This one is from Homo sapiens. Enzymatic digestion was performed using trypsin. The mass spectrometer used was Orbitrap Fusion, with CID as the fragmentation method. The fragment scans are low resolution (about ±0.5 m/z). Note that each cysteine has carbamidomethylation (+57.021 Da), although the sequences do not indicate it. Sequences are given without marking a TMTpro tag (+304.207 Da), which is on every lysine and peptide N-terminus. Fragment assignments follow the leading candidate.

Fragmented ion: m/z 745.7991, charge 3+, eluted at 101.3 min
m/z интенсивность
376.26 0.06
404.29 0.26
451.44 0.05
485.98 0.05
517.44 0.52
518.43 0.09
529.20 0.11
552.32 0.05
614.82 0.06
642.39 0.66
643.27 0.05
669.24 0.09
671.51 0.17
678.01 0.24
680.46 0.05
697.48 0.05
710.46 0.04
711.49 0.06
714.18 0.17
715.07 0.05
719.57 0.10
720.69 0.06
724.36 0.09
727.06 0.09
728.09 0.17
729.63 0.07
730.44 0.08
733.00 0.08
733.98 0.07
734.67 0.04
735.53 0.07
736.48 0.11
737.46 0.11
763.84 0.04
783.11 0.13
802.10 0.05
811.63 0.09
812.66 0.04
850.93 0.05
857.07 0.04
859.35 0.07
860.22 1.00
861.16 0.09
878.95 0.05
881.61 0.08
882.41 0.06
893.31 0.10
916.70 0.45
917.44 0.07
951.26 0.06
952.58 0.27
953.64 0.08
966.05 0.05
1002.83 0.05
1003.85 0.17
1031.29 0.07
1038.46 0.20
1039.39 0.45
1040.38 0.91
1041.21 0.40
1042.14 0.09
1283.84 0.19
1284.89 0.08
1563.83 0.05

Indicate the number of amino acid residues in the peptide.
Peptide length = 13 residues.

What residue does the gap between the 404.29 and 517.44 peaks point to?
Delta = 113.15; match: leucine or isoleucine (L/I) (residue mass 113.08).

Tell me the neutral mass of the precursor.
Neutral mass = 3 × (m/z − 1.00728) = 2234.375 Da.

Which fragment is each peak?
y1 +K (451.44) | y3++ +SK (485.98) | y6 +PES (1283.84) | y6++ (642.39) | y7++ +A (678.01) | y8++ +I (734.67) | y9++ +P (783.11) | y10++ +G (811.63) | y11++ +P (860.22) | y12++ +L (916.70) | b1 +V (404.29) | b2 +L (517.44) | b4 +PG (671.51) | b6 +PI (881.61) | b7 +A (952.58) | b12++ (893.31) | a1 (376.26) | b2 isotope (518.43) | y6 isotope (1284.89)

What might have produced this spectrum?
VLPGPIAPESSKK
How sure: confident

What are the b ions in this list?
b1, b2, b4, b6, b7 and b12.

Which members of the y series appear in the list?
y1, y3, y6, y7, y8, y9, y10, y11 and y12.

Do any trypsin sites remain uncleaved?
1, namely after K12.

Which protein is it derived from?
Chromodomain-helicase-DNA-binding protein 8 (CHD8, Q9HCK8), residues 2405 to 2417.